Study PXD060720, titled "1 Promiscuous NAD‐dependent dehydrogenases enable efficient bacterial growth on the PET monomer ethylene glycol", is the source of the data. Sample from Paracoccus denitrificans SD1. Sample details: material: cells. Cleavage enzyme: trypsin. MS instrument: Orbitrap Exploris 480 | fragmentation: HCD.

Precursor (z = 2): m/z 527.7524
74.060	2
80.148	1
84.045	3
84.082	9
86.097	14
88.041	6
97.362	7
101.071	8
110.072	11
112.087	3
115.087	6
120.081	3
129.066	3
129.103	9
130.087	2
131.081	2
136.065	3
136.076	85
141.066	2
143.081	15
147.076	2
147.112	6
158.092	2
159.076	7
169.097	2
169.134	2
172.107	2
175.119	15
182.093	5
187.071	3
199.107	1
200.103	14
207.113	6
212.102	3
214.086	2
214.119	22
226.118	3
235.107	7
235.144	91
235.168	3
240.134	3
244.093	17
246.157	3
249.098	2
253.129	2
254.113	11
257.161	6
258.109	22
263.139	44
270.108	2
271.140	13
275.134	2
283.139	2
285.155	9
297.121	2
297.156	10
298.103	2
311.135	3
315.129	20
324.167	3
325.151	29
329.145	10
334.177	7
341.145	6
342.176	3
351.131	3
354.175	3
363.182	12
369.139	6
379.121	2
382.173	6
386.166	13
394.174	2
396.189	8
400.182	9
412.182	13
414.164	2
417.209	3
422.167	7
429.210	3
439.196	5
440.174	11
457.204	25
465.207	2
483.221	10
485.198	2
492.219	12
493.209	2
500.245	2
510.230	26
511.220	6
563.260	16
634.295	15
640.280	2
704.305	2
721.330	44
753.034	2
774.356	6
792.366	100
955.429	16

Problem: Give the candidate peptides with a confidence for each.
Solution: VYASAAEGMR
Match confidence: 99%
Other candidates: nothing close

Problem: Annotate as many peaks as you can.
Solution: immonium E-H2O = 84.05 | immonium R-NH3 = 112.09 | internal AA-CO = 115.09 | internal AS-CO = 131.08 | immonium Y = 136.08 | internal AS-H2O = 141.07 | internal AA = 143.08 | y1-NH3 = 158.09 | internal AS = 159.08 | y1 = 175.12 | internal EG = 187.07 | internal YA-CO = 207.11 | internal YA = 235.11 | a2 = 235.14 | internal AEG = 258.11 | b2 = 263.14 | internal AAEG = 329.15 | b3 = 334.18 | y3 = 363.18 | y4 = 492.22 | y5 = 563.26 | y6 = 634.30 | y7-NH3 = 704.31 | y7 = 721.33 | y8-H2O = 774.36 | y8 = 792.37 | y9 = 955.43

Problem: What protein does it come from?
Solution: Betaine aldehyde dehydrogenase (Pden_1897, A1B398), residues 236 to 245.

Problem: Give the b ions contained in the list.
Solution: b2 and b3.

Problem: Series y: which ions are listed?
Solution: y1, y3, y4, y5, y6, y7, y8 and y9.

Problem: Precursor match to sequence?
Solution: Calculation gives m/z 527.7529, hence an error of -1.0 ppm.